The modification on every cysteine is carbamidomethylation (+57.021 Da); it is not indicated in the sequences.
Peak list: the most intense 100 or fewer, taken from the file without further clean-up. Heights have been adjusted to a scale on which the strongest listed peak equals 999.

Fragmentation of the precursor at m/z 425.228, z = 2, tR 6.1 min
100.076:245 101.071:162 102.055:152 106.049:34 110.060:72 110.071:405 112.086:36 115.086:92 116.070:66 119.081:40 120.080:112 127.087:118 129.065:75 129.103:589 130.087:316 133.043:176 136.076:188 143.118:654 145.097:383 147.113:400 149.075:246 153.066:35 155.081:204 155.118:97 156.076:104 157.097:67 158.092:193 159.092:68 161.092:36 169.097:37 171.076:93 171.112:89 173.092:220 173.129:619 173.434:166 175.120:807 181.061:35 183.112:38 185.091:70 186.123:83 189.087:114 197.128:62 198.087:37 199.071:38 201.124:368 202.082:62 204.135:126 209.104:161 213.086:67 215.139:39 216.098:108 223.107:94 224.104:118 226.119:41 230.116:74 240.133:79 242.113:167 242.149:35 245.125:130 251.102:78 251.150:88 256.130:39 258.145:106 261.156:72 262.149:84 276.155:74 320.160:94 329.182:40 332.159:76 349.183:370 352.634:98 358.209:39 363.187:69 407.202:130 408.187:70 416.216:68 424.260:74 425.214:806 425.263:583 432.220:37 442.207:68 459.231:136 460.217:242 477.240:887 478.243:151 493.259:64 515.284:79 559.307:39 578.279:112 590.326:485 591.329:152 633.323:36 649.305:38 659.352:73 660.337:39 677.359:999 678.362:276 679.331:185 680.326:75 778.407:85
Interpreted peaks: 101.071 imm(Q); 112.086 imm(R-NH3); 145.097 a2; 155.081 b2-H2O; 158.092 y1-NH3; 173.092 b2; 175.120 y1; 242.113 b3-H2O; 245.125 y2-NH3; 262.149 y2; 329.182 int(SLQ); 332.159 y3-NH3; 349.183 y3; 416.216 p-H2O++; 459.231 y4-H2O; 460.217 y4-NH3; 477.240 y4; 478.243 y4 isotope; 590.326 y5; 591.329 y5 isotope; 659.352 y6-H2O; 660.337 y6-NH3; 677.359 y6; 678.362 y6 isotope; 778.407 y7
Possible peptides:
- ATSLQSSR [99%]
Mods: none; Molecular formula: C33H60N12O14; Theoretical neutral mass: 848.4352 Da; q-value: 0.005; Observed mass: 848.441 Da; Order taken from the database: none

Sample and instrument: The analysed material came from Arabidopsis thaliana. The sample: strain: T87 cell line; material: cultured cells; genotype: stably expressing 3xFLAG-10xHis-NRPE1 and GFP; extract: anti-FLAG affinity purified Pol V complex; medium: JPL3 medium. The enzyme used for digestion was trypsin. Fragmentation by HCD; spectra measured on Q Exactive.